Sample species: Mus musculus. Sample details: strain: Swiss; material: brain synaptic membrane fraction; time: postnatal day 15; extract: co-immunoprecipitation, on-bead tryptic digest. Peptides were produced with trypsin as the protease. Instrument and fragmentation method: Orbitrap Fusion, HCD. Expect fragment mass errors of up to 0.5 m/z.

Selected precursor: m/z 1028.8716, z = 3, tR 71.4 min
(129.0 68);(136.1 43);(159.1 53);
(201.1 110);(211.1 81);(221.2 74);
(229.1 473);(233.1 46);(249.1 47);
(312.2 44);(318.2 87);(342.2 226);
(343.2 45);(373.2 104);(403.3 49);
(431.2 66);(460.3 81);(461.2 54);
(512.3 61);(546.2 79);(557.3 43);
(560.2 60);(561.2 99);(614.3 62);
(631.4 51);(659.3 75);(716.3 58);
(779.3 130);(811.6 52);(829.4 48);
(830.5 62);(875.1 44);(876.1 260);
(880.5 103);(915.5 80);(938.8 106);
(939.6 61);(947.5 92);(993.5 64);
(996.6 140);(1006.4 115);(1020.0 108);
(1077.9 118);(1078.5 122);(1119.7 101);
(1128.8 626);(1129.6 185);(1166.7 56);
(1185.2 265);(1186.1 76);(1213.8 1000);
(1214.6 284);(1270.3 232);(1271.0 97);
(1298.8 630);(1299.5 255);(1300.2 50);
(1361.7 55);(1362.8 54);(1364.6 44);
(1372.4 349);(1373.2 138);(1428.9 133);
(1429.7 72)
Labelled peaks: 373.2: y3; 460.3: y4; 561.2: y5; 1006.4: y9; 1361.7: y12; 875.1: y16++; 938.8: y17++; 996.6: y18++; 1077.9: y19++; 1128.8: y20++; 1185.2: y21++; 1213.8: y22++; 1270.3: y23++; 1298.8: y24++; 1372.4: y25++; 1428.9: y26++; 229.1: b2; 342.2: b3; 546.2: b5; 659.3: b6; 716.3: b7; 829.4: b8; 876.1: b24+++; 129.0: y1-H2O; 830.5: y15-H2O++; 211.1: b2-H2O; 201.1: a2; 631.4: a6; 1119.7: y10 or y20-H2O++; 136.1: imm. Y; 1362.8: y12 isotope
Putative peptide: VELFGLGITYDQASTKELITTKDTSPEK, confident
Modified residues: none; Theoretical neutral mass: 3083.5914 Da; Mass error: +0.5 ppm; Bonds covered: 16 of 27; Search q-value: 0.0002; Protein match: Microtubule-associated protein 2 (Map2, P20357); Organism: Mus musculus